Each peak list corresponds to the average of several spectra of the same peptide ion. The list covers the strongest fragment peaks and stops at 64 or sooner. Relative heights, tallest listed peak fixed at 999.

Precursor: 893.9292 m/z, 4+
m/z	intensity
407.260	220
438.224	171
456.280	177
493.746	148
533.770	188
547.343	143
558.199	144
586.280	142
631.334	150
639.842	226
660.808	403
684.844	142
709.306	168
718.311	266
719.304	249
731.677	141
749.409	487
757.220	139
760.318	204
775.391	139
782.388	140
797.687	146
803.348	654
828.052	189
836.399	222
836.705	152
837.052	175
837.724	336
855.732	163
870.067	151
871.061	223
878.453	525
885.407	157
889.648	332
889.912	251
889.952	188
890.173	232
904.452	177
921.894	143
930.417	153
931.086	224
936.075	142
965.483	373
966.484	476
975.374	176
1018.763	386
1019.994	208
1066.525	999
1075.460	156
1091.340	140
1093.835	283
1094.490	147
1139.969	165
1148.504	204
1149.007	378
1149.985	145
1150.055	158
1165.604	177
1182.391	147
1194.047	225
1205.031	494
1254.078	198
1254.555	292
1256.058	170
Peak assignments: y3 +LFK 407.260 | y6 +NDL 749.409 | y7 +E 878.453 | y8 +S 965.483 | y9 +T 1066.525 | y9^2 533.770 | y10 +V 1165.604 | y11^2 +L 639.842 | y18^2 1019.994 | b7 775.391 | b12^2 660.808 | b13^2 +D 718.311 | b22^3 803.348 | b23^2 +V 1254.078 | b23^3 836.399 | b24^3 +T 870.067 | b30^3 1093.835 | y11-NH3^2 631.334 | b9-H2O^2 493.746 | b11-H2O^2 586.280 | b13-H2O^2 709.306 | prec-NH3^4 889.648 | prec-NH3^4 M+1 889.912 | prec-NH3^4 M+2 890.173
Possible identities: {"KPAVESYQTANMDVDGEKDSELVTSENDLLFK": "90%"}
Modified residues: none; Molecular formula: C153H242N38O58S; Calculated mass: 3571.6876 Da; Intensity explained: 47%; Bonds covered: 12 of 31

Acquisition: The specimen is from Zea mays. Fragmentation method: CID.